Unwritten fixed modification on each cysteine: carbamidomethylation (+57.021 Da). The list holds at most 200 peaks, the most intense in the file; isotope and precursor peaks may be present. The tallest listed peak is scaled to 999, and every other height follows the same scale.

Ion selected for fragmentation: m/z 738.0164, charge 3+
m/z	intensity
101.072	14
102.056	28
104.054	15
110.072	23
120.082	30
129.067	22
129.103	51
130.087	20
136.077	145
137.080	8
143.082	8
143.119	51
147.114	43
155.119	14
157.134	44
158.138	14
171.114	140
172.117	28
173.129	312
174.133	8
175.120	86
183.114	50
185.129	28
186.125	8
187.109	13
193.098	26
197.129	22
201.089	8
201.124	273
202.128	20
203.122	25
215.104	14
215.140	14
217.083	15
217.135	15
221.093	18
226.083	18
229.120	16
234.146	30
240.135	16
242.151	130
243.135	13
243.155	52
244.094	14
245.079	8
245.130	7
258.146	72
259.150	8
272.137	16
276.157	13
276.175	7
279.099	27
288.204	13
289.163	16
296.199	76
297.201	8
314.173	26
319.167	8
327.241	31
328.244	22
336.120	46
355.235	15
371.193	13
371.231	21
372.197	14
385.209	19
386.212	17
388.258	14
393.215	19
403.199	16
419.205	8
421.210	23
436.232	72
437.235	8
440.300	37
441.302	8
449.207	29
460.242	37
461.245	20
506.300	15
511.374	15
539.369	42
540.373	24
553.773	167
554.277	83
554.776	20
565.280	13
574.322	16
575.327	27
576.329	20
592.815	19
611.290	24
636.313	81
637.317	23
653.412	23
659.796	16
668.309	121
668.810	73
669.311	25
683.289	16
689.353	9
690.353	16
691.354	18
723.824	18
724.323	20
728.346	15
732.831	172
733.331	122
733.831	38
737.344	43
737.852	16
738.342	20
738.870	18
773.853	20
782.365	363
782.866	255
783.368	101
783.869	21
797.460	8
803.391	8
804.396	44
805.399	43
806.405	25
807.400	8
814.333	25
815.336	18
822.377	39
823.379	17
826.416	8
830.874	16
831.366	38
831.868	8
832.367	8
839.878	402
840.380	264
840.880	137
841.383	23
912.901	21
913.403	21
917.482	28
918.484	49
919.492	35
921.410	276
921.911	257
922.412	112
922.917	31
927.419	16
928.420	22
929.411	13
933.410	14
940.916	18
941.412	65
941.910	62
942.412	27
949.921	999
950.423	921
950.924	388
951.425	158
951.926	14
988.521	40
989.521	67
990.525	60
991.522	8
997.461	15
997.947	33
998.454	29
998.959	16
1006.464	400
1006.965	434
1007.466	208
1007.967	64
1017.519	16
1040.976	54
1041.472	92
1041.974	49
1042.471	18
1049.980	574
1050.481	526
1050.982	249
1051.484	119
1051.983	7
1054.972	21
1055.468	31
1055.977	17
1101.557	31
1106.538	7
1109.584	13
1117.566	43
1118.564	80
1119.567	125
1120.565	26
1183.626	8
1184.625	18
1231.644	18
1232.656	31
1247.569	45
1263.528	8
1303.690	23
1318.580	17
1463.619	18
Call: ISLGYDVENDRQGEAEFNR - 0.99
Elemental formula: C93H142N28O35
Precursor error: +3.7 ppm
Explained intensity: 81%
Backbone bonds with an ion: 16 of 18
Taxon: Homo sapiens
Residues the ladder does not order: R11-Q12, G13-E14
Peak labels: y16²⁺ (949.921), y16²⁺ 13C (950.423), y18²⁺ (1049.980), y18²⁺ 13C (1050.481), y17²⁺ 13C (1006.965), y14²⁺ (839.878), y17²⁺ (1006.464), y16²⁺ 13C2 (950.924), y13²⁺ (782.365), a2 (173.129), y15²⁺ (921.410), b2 (201.124), y14²⁺ 13C (840.380), y15²⁺ 13C (921.911), y13²⁺ 13C (782.866), y18²⁺ 13C2 (1050.982), y17²⁺ 13C2 (1007.466), y12²⁺ (732.831), y9²⁺ (553.773), y16²⁺ 13C3 (951.425), immonium Y (136.077), internal LG (171.114), y14²⁺ 13C2 (840.880), y12²⁺ 13C (733.331), y11²⁺ (668.309), y18²⁺ 13C3 (1051.484), y15²⁺ 13C2 (922.412), y13²⁺ 13C2 (783.368), y18-NH3²⁺ (1041.472), y1 (175.120), y9²⁺ 13C (554.277), y5 (636.313), b3-H2O (296.199), y11²⁺ 13C (668.810), internal SLG (258.146), y3 (436.232), y16-NH3²⁺ (941.412), y17²⁺ 13C3 (1007.967), y16-NH3²⁺ 13C (941.910), y18-H2O²⁺ (1040.976), internal LG-CO (143.119), b2-H2O (183.114), y18-NH3²⁺ 13C (1041.974), internal GYD (336.120), y7 (822.377), y12²⁺ 13C2 (733.831), y14-NH3²⁺ (831.366), y17-NH3²⁺ (997.947), y15²⁺ 13C3 (922.917), immonium F (120.082), internal LGYD (449.207), y17-NH3²⁺ 13C (998.454), internal LG 13C (172.117), immonium E (102.056), internal YD (279.099), y16-NH3²⁺ 13C2 (942.412), internal GY-CO (193.098), y11²⁺ 13C2 (669.311), y10²⁺ (611.290), y14²⁺ 13C3 (841.383), internal SLGY (421.210), y5 13C (637.317), y13²⁺ 13C3 (783.869), y15-NH3²⁺ (912.901), y15-NH3²⁺ 13C (913.403), b4 (371.231), y12-NH3²⁺ (724.323), y13-NH3²⁺ (773.853), b2 13C (202.128), y9²⁺ 13C2 (554.776), y16-H2O²⁺ (940.916), y12-H2O²⁺ (723.824), internal GY (221.093), internal EN-H2O (226.083), y18-NH3²⁺ 13C2 (1042.471), y11-NH3 (1318.580), y7 13C (823.379), y11-NH3²⁺ (659.796), y2-NH3 (272.137), internal SLG-H2O (240.135), y17-NH3²⁺ 13C2 (998.959), y2 (289.163), internal VE (229.120), y14-H2O²⁺ (830.874), y17-H2O²⁺ (997.461), immonium Q (101.072), y8-NH3 (933.410), internal EN (244.094), internal DV (215.104), internal DV-CO (187.109), y4 (565.280), y3-NH3 (419.205), b3-H2O 13C (297.201), internal SLG 13C (259.150), immonium Y 13C (137.080), internal EA (201.089), a2 13C (174.133), y14-NH3²⁺ 13C2 (832.367), y3 13C (437.235), y14-NH3²⁺ 13C (831.868), y9 (1106.538)

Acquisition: Species of origin: Homo sapiens. Conditions of this sample: material: kidney tissue; method: LC-MS/MS, Q Exactive HF. Fragmentation was carried out by HCD.